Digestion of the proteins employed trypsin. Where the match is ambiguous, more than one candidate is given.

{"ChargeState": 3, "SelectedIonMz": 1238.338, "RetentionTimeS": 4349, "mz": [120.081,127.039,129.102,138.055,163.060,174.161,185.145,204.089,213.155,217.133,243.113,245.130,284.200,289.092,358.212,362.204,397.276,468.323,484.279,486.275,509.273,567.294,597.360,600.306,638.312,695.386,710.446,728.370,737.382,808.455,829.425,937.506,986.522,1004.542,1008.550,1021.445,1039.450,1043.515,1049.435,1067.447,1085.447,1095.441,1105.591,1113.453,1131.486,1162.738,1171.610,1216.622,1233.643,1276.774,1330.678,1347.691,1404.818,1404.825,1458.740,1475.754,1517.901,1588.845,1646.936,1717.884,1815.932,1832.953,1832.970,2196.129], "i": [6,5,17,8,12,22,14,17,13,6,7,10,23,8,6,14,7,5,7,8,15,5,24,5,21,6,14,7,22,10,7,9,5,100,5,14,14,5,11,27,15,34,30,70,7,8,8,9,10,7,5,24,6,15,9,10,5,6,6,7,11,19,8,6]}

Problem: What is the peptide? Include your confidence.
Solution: VLAIAEIKPQVNQIEFSPFLQNQTPGIVEFSQK
Posterior probability: 0.99
Next best: nothing close

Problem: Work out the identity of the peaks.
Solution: 1004.542 y9+, 1105.591 y10+, 597.360 b6+, 1347.691 y12+, 284.200 b3+, 737.382 y6+, 638.312 y5+, 1832.953 y16+, 129.102 y1-H2O+, 509.273 y4+, 710.446 b7+, 362.204 y3+, 1815.932 y16-NH3+, 245.130 int. PF, 1233.643 y11+, 1475.754 y13+, 1216.622 y11-NH3+, 1458.740 y13-NH3+, 1162.738 b11+, 486.275 int. PFLQ, 1717.884 y15-H2O+, 397.276 b4+, 728.370 int. PFLQNQ, 1276.774 b12+, 358.212 int. PFL, 120.081 F immonium, 2196.129 y19+, 1404.818 b13+, 217.133 int. PF-CO, 1588.845 y14+, 1646.936 b15+, 1517.901 b14+, 986.522 y9-H2O+, 468.323 b5+, 1330.678 y12-NH3+

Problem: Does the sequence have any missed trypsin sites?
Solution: Count: 0.

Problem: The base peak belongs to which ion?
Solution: Peak at m/z 1004.542, assigned y9+: the last 9 residues (PGIVEFSQK), charge 1+.

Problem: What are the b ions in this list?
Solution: b3, b4, b5, b6, b7, b11, b12, b13, b14 and b15.

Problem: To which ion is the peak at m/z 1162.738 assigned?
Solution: m/z 1162.738 is identified as b11+, representing the first 11 residues (VLAIAEIKPQV), charge 1+.